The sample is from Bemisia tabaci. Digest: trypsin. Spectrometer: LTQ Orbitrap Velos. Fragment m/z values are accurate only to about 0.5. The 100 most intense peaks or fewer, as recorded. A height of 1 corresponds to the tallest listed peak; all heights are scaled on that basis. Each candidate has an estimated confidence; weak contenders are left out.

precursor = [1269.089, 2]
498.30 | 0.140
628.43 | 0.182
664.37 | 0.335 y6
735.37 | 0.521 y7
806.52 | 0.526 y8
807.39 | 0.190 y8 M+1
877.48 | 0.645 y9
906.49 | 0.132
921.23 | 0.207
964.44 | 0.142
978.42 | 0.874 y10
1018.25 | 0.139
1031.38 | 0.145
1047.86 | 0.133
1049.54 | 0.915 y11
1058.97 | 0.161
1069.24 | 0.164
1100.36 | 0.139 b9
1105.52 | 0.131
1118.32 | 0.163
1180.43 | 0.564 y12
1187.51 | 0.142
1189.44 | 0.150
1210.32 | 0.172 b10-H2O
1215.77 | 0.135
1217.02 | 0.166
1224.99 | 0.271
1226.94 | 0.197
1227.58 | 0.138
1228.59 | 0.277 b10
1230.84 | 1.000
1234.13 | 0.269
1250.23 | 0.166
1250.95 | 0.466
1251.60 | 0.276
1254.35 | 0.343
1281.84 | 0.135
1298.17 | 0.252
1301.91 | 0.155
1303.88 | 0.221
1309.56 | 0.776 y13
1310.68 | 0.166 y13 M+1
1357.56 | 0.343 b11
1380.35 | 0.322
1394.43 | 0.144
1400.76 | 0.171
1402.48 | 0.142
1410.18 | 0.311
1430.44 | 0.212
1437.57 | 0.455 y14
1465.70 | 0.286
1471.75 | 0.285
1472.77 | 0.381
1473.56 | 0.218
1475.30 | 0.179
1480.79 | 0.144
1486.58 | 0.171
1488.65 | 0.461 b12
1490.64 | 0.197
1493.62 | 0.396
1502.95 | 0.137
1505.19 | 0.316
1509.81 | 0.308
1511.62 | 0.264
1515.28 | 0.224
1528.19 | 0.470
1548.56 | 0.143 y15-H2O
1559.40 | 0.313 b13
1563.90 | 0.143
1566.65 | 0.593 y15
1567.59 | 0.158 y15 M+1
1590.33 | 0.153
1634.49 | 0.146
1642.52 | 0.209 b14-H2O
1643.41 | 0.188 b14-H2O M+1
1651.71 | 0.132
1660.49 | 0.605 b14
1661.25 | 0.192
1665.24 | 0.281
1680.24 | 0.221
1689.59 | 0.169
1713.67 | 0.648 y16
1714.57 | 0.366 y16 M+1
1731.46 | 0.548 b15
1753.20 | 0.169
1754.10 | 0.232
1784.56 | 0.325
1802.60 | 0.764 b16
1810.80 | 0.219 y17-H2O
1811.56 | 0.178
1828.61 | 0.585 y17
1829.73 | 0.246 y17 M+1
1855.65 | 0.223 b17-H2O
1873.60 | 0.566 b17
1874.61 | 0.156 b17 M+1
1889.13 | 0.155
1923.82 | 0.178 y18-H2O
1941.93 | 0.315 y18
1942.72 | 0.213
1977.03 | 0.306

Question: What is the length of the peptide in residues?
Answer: 23 residues in total.

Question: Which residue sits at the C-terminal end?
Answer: Lysine, K.

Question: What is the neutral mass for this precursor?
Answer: The expression (m/z − 1.00728) × 2 evaluates to 2536.163 Da.

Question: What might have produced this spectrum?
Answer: LC[Methylthio]YVALDFEQEMATAAASTSLEK
Posterior probability: 0.99

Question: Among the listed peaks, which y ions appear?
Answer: y6, y7, y8, y9, y10, y11, y12, y13, y14, y15, y16, y17 and y18.

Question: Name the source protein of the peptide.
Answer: Actin (M9VDW4), residues 217 to 239 (shared; other genes: 2).

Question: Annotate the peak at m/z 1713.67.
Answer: m/z 1713.67 is labelled y16, which refers to the last 16 residues (FEQEMATAAASTSLEK), charge 1+.

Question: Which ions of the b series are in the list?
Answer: b9, b10, b11, b12, b13, b14, b15, b16 and b17.